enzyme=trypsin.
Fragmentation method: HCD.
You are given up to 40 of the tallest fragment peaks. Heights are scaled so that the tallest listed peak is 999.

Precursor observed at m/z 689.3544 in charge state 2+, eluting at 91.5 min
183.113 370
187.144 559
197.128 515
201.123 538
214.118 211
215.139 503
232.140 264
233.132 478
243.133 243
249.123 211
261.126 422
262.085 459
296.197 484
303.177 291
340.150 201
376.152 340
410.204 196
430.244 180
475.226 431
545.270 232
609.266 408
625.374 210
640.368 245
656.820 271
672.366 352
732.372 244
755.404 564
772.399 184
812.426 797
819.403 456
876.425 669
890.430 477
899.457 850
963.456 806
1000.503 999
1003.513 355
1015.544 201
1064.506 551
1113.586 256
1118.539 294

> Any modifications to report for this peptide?
Yes, this peptide has oxidation on M12.

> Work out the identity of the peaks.
609.27,y5
819.40,y7
410.20,y7++
876.43,y8
963.46,y9
1064.51,y10
201.12,b2
545.27,y5-CH4SO
755.40,y7-CH4SO
812.43,y8-CH4SO
899.46,y9-CH4SO
1000.50,y10-CH4SO
1113.59,y11-CH4SO
183.11,b2-H2O
296.20,b3-H2O

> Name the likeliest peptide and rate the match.
* VTLTSGPLSEAM(+15.99)R (99%)

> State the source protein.
PNPLA domain-containing protein (CT1556, Q8KC70), residues 158 to 170.

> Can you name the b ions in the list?
b2.

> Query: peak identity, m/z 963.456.
At m/z 963.456 the ion is y9, which denotes the last 9 residues (SGPLSEAMR), charge 1+.